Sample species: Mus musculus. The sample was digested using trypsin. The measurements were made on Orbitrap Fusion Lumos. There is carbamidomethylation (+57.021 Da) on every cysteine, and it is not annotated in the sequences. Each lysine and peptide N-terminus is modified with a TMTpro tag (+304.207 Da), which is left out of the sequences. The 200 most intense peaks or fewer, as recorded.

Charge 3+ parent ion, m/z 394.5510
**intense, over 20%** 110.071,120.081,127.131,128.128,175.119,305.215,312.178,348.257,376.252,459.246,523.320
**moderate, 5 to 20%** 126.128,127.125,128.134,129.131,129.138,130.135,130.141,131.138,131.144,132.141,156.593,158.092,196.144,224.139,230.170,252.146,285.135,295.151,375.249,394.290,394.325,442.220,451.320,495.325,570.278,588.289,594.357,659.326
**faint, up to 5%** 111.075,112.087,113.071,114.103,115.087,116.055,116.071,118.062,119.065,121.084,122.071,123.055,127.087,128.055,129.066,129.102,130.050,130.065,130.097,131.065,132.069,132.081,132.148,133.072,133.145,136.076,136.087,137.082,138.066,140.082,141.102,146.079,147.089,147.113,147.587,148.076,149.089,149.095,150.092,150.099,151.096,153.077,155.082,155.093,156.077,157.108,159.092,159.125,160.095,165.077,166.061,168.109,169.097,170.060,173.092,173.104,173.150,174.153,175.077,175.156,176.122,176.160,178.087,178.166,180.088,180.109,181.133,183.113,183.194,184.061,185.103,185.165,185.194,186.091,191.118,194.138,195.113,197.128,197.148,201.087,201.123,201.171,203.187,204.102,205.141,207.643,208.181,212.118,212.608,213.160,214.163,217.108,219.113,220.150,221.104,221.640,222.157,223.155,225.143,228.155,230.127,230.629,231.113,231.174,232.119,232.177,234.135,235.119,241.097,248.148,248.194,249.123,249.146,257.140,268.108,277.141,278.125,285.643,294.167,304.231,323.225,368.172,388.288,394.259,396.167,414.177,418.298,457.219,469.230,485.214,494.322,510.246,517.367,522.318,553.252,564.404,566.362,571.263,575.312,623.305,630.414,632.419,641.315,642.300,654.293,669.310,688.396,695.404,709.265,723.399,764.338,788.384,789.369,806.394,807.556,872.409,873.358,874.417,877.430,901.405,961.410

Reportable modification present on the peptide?
No reportable modification.

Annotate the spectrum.
  175.12 y1 +R
  312.18 y2 +H
  156.59 y2 2+
  459.25 y3 +F
  230.13 y3 2+
  588.29 y4 +E
  659.33 y5 +A
  806.39 y6 +F
  376.25 b1 +A
  523.32 b2 +F
  594.36 b3 +A
  723.40 b4 +E
  157.11 y1-H2O
  158.09 y1-NH3
  294.17 y2-H2O
  295.15 y2-NH3
  442.22 y3-NH3
  570.28 y4-H2O
  571.26 y4-NH3
  285.64 y4-H2O 2+
  641.32 y5-H2O
  642.30 y5-NH3
  788.38 y6-H2O
  789.37 y6-NH3
  348.26 a1
  495.33 a2
  566.36 a3
  695.40 a4
  173.09 internal AE-CO
  191.12 internal FA-CO
  201.09 internal AE
  219.11 internal FA
  257.14 internal FH-CO
  285.14 internal FH
  396.17 internal EFH-H2O
  414.18 internal EFH
  485.21 internal AEFH
  110.07 immonium H
  112.09 immonium R-NH3
  120.08 immonium F
  305.22 intact tag
  126.13 reporter
  127.13 reporter
  127.13 reporter
  128.13 reporter
  128.13 reporter
  129.13 reporter
  129.14 reporter
  130.14 reporter
  130.14 reporter
  131.14 reporter
  131.14 reporter
  132.14 reporter
  132.15 reporter
  133.15 reporter
  111.08 immonium H M+1
  121.08 immonium F M+1
  176.12 y1 M+1
  230.63 y3 2+ M+1

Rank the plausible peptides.
AFAEFHR - 99%